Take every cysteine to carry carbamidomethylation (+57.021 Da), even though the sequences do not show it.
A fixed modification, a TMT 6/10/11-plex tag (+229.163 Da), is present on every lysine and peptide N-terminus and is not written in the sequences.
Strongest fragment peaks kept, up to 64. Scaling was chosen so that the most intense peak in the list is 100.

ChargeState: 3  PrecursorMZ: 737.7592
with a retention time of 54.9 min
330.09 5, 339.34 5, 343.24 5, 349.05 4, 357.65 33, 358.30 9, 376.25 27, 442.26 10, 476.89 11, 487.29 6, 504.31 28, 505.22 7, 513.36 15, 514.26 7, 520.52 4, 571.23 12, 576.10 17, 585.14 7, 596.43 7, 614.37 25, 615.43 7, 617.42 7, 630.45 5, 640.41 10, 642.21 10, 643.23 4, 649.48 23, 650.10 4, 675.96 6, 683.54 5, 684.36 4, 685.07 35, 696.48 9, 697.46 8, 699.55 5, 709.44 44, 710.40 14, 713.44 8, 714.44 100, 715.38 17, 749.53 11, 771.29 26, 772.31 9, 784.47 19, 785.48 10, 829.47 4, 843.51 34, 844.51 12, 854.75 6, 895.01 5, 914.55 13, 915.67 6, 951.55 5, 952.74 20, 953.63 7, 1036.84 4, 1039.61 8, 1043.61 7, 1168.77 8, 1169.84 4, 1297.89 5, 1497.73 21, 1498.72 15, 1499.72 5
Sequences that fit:
1. LVATIGPASEEAEPLQK: 99%
Modifications: only the fixed ones | Elemental formula: C93[13C]8H169N21[15N]2O31 | Theoretical neutral mass: 2210.2564 Da | Mass error: -0.3 ppm | Bonds covered: 14 of 16 | Source protein: Pyruvate kinase (PCAL00307_LOCUS4936, A0A7S3ZP39) | Species: Pelagomonas calceolata | Order not shown by the fragments: I5-G6, P7-A8
Assigned peaks:
330.09 5 [none], 339.34 5 [none], 343.24 5 [b1], 349.05 4 [none], 357.65 33 [y4^2], 358.30 9 [none], 376.25 27 [y1], 442.26 10 [b2], 476.89 11 [b8^2], 487.29 6 [y2-NH3], 504.31 28 [y2], 505.22 7 [y2 13C], 513.36 15 [b3], 514.26 7 [b3 13C], 520.52 4 [b9^2], 571.23 12 [none], 576.10 17 [b10-H2O^2], 585.14 7 [none], 596.43 7 [b4-H2O], 614.37 25 [b4], 615.43 7 [b4 13C], 617.42 7 [y3], 630.45 5 [y9^2], 640.41 10 [b11-H2O^2], 642.21 10 [none], 643.23 4 [none], 649.48 23 [b11^2], 650.10 4 [none], 675.96 6 [b12-H2O^2], 683.54 5 [none], 684.36 4 [none], 685.07 35 [b12^2], 696.48 9 [y4-H2O], 697.46 8 [none], 699.55 5 [none], 709.44 44 [b5-H2O], 710.40 14 [b5-H2O 13C], 713.44 8 [none], 714.44 100 [y4], 715.38 17 [y4 13C], 749.53 11 [b13^2], 771.29 26 [none], 772.31 9 [none], 784.47 19 [b6], 785.48 10 [b6 13C], 829.47 4 [none], 843.51 34 [y5], 844.51 12 [y5 13C], 854.75 6 [none], 895.01 5 [none], 914.55 13 [y6], 915.67 6 [y6 13C], 951.55 5 [none], 952.74 20 [none], 953.63 7 [none], 1036.84 4 [none], 1039.61 8 [b9], 1043.61 7 [y7], 1168.77 8 [b10], 1169.84 4 [b10 13C], 1297.89 5 [none], 1497.73 21 [b13], 1498.72 15 [b13 13C], 1499.72 5 [none]

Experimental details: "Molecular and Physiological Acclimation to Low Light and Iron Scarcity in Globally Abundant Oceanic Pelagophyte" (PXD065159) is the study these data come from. Biological source: Pelagomonas calceolata. Conditions of this sample: strain: CCMP1756; material: cells; medium: Aquil synthetic seawater; mixed conditions: iron replete, deplete and resupply at high and low light, day and night, plus pooled reference; fraction: 9. Proteins were digested with trypsin. The instrument was LTQ Orbitrap Velos, and the fragmentation method was CID. Fragment tolerance: 0.5 m/z.